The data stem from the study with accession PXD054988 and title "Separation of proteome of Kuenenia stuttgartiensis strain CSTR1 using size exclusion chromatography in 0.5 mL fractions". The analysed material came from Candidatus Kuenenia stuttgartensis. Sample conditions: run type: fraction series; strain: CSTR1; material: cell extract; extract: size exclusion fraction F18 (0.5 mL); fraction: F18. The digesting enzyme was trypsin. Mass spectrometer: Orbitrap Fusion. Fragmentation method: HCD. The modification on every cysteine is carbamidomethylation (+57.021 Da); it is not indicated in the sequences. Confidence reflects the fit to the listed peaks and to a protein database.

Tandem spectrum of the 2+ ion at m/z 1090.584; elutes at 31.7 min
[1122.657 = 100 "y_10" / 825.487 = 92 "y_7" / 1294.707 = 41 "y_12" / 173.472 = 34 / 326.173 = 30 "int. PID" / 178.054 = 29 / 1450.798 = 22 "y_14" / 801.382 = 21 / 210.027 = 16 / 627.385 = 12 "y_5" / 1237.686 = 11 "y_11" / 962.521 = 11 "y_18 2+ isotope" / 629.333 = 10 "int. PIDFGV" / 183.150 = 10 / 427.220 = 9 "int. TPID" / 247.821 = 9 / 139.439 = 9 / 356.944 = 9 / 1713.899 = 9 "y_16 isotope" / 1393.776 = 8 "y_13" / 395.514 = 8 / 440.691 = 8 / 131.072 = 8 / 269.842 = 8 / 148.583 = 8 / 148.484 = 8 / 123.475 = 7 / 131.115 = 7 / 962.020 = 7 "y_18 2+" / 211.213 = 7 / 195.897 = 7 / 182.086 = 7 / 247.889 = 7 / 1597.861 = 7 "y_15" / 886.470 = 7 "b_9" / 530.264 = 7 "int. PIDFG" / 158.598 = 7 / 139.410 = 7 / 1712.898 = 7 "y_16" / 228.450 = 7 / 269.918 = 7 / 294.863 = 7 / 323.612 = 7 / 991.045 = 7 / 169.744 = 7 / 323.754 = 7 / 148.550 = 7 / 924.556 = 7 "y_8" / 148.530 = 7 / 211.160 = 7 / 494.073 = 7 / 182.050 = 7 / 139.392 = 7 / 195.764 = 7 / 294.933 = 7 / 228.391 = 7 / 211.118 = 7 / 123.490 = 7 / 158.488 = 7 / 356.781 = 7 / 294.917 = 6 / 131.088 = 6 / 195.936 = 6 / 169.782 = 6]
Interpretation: GVTPIDFGVGDPTVPTPEIIR (confidence 99%)
Mods: none
Molecular formula: C99H158N24O31
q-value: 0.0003
Source protein: LL-diaminopimelate aminotransferase (dapC, Q1Q3U7)
Precursor neutral mass: 2179.153 Da
Termini: one end was not made by the enzyme